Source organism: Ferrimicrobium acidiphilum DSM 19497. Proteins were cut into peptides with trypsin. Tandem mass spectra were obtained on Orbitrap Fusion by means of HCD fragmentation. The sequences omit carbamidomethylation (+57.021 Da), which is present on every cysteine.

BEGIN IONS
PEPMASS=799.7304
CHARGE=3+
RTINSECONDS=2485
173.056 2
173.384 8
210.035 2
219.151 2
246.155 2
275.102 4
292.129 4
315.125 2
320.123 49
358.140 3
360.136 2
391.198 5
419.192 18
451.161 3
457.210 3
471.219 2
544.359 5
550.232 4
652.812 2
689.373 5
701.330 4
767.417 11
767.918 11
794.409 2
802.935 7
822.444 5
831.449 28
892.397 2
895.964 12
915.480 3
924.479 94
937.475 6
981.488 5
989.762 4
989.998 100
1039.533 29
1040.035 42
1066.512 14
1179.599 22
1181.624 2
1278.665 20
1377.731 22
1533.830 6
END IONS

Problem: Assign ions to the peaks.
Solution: 989.998 = y19^2, 924.479 = y18^2, 320.123 = b3, 1040.035 = y20^2 M+1, 1039.533 = y20^2, 831.449 = y16^2, 1377.731 = y12, 1179.599 = y10, 1278.665 = y11, 419.192 = b4, 1066.512 = y9, 895.964 = y17^2, 767.918 = y14^2 M+1, 767.417 = y14^2, 802.935 = y15^2, 1533.830 = y14, 937.475 = y8, 981.488 = y19-NH3^2, 822.444 = y7, 689.373 = y12^2, 544.359 = y5, 391.198 = a4, 292.129 = a3, 550.232 = b5, 915.480 = y18-H2O^2, 246.155 = y2, 173.056 = b2

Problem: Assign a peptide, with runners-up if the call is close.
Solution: DGFVMGEGAGVVVLEDYDKAVAR
Estimated probability: 0.99

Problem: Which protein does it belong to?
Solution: 3-oxoacyl-[acyl-carrier-protein] synthase 2 (fabF2, A0A0D8FRM2), residues 216 to 238.